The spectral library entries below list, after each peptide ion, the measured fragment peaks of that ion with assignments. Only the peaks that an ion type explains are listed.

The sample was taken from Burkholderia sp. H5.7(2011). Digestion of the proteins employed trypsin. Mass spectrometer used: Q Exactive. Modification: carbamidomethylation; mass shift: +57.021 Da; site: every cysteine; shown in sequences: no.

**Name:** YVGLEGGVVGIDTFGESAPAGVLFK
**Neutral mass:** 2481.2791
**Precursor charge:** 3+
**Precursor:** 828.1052
1261.630 : 8 b13 isotope
1260.629 : 7 b13
1242.637 : 8 b13-H2O
1222.637 : 7 y12
1159.590 : 7 b12
1075.580 : 48 y11
1057.567 : 6 y11-H2O
1044.565 : 10 b11
1018.561 : 12 y10
931.490 : 16 b10
889.519 : 37 y9
874.468 : 18 b9
802.486 : 25 y8
775.398 : 19 b8
757.385 : 4 b8-H2O
747.404 : 10 a8
731.448 : 100 y7
676.330 : 8 b7
634.388 : 8 y6
585.343 : 12 internal-PAGVLF
563.362 : 13 y5
438.274 : 17 internal-PAGVL
433.242 : 3 b4
421.175 : 4 internal-DTFG
407.264 : 26 y3
405.249 : 9 a4
387.185 : 3 internal-GIDT
385.209 : 6 internal-VGID
366.227 : 14 y7++
334.140 : 7 internal-FGE
325.187 : 18 internal-PAGV
320.161 : 16 b3
297.158 : 3 internal-APAG
294.182 : 13 y2
286.141 : 8 internal-GID
274.104 : 3 internal-GES
270.182 : 4 internal-VGL
263.139 : 17 b2
256.093 : 11 internal-GES-H2O
235.144 : 30 a2
226.119 : 9 internal-PAG
217.082 : 9 internal-DT
205.098 : 6 internal-FG
199.072 : 7 internal-DT-H2O
187.071 : 7 internal-EG
171.114 : 9 internal-GL
Assignment confidence: very strong

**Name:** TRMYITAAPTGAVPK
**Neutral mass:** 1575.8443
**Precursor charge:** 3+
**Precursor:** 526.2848
908.464 : 5 b8
880.474 : 5 a8
837.432 : 13 b7
766.391 : 5 b6
748.383 : 6 b6-H2O
740.427 : 4 y8
669.392 : 17 y7
665.344 : 6 b5
552.259 : 9 b4
335.201 : 11 y7++
244.168 : 11 y2
147.113 : 6 y1
136.076 : 14 immonium Y
129.103 : 100 y1-H2O
Assignment confidence: strong

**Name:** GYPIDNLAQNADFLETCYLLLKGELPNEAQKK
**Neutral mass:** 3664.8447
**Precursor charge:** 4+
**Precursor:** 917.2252
1354.767 : 22 y12
1255.665 : 78 y21++ isotope
1255.172 : 31 y21++
1246.660 : 7 y21-NH3++
1241.687 : 29 y11
1197.640 : 18 y20++
1124.613 : 59 y19++ isotope
1124.111 : 28 y19++
1113.595 : 61 y10
1095.591 : 7 y10-H2O
1068.066 : 100 y18++ isotope
1067.565 : 61 y18++
1059.056 : 24 y18-NH3++
1003.547 : 63 y17++ isotope
1003.054 : 33 y17++
953.021 : 30 y16++ isotope
952.518 : 16 y16++
927.521 : 17 y8
872.496 : 7 y15++
814.441 : 58 y7
773.389 : 7 b7
756.367 : 8 b7-NH3
734.428 : 8 y13++
624.338 : 26 internal-PIDNLA
585.328 : 9 y5-H2O
553.296 : 39 internal-PIDNL
474.307 : 15 y4
440.215 : 25 internal-PIDN
407.725 : 16 y7++
343.158 : 13 internal-IDN
326.171 : 32 internal-PID
318.145 : 9 b3
275.209 : 15 y2
Assignment confidence: very strong

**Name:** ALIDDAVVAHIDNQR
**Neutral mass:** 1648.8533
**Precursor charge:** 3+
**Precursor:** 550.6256
952.494 : 25 y8
853.423 : 23 y7
782.387 : 17 y6
676.828 : 17 y12++
645.325 : 11 y5
619.310 : 4 y11++
532.245 : 8 y4
526.280 : 4 y9++
476.749 : 9 y8++
427.219 : 7 y7++
417.221 : 11 y3
401.166 : 8 internal-DDAV
391.697 : 3 y6++
344.146 : 4 internal-IDD
302.099 : 15 internal-DDA
298.212 : 25 b3
286.139 : 2 internal-DAV
231.059 : 2 internal-DD
187.070 : 4 internal-DA
185.128 : 81 b2
175.119 : 13 y1
159.077 : 2 internal-DA-CO
157.133 : 100 a2
Assignment confidence: very strong

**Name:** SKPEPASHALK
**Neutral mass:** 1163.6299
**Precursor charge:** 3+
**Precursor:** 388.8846
852.455 : 2 y8
834.448 : 2 y8-H2O
723.416 : 42 y7
705.406 : 2 y7-H2O
626.362 : 5 y6
577.311 : 6 internal-PASHAL
555.327 : 5 y5
475.260 : 5 y9++
468.292 : 2 y4
466.254 : 2 y9-H2O++
464.226 : 8 internal-PASHA
442.235 : 2 b4
417.727 : 4 y8-H2O++
362.211 : 12 y7++
331.235 : 3 y3
317.176 : 4 y9+++
296.135 : 1 internal-ASH
216.134 : 8 b2
199.108 : 29 b2-NH3
198.124 : 4 b2-H2O
147.113 : 7 y1
130.087 : 7 y1-NH3
129.103 : 100 y1-H2O
110.072 : 4 immonium H
86.097 : 17 immonium L/I
84.081 : 18 immonium K-NH3
84.045 : 3 immonium E-H2O
Assignment confidence: very strong